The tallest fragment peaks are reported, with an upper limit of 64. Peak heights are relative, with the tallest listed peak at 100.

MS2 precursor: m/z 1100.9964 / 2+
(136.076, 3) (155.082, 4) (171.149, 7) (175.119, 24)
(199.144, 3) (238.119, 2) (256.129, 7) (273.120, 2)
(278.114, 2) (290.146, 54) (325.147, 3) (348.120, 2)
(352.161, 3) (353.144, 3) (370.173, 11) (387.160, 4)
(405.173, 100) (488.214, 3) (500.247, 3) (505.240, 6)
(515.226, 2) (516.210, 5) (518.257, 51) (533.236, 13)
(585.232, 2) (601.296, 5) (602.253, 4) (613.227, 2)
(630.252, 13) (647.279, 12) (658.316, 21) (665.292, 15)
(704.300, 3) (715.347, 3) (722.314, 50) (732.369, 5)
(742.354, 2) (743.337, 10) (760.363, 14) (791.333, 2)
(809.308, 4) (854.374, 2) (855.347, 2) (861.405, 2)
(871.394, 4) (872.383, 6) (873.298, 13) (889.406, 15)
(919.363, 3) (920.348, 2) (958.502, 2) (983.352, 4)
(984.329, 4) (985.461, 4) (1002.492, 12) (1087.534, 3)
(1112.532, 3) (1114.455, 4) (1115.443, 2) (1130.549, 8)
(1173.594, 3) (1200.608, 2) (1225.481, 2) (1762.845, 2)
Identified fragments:
- 175.119: y1
- 290.146: y2
- 405.173: y3
- 518.257: y4
- 665.292: y5
- 722.314: y6
- 1114.455: y9
- 199.144: b2
- 958.502: b9
- 1087.534: b10
- 273.120: y2-17
- 387.160: y3-18
- 500.247: y4-18
- 601.296: y5-64
- 647.279: y5-18
- 658.316: y6-64
- 704.300: y6-18
- 809.308: y7-64
- 983.352: y8-18
- 1225.481: y10-18
- 171.149: a2
- 155.082: internal-PG
- 238.119: internal-PGT-18
- 256.129: internal-PGT
- 278.114: internal-NY
- 370.173: internal-PGTN
- 505.240: internal-NYNL
- 533.236: internal-PGTNY
- 136.076: imm Y
Top hit: VVPGTNYNLEIQC[Trioxidation]GM[Oxidation]IDDR
Confidence in the match: strong
Elemental formula: C90H145N25O35S2
Calculated mass: 2199.9776 Da
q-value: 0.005
From protein: Sodium stibogluconate resistance protein (Tb07.27E10.660, Q57ZF5)
Residues: 374-392
Taxon: Trypanosoma brucei
Precursor neutral mass: 2199.978 Da
Stretches of unproven order: P3-L9, I11-C13

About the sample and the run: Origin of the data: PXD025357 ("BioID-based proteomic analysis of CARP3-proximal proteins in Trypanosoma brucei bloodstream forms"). Species: Trypanosoma brucei. Sample details: material: cells; time: bloodstream form. Cleaved with trypsin. MS used: Q Exactive. The peak lists were processed by MaxQuant, which moves fragments of known charge to their 1+ m/z.